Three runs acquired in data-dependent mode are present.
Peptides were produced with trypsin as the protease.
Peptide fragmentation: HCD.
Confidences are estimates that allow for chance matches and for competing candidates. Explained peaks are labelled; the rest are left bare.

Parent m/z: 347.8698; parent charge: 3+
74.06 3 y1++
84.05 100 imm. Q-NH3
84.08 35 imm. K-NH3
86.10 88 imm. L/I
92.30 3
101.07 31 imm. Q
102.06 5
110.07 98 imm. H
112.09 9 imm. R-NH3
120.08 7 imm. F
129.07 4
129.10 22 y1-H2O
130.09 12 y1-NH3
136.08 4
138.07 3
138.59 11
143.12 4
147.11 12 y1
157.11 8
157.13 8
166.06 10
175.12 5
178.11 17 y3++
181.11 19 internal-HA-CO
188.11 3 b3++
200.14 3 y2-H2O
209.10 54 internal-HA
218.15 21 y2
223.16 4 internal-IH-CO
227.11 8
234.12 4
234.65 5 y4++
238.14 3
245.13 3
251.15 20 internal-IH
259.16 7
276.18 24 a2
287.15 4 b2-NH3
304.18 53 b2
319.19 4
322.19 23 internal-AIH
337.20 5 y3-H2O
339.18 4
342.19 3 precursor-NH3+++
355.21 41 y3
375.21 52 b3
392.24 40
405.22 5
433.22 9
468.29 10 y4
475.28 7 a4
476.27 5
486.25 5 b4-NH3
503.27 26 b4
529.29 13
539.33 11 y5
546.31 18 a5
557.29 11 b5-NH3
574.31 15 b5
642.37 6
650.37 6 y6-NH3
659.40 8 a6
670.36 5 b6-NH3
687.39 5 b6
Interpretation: RFAQAIHAK [high, 99%]
Modifications: none
Calculated mass: 1040.5879 Da
Precursor mass error: -0.4 ppm
Intensity explained: 84%
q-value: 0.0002
Precursor neutral mass: 1040.588 Da
Residues the ladder does not order: R1-F2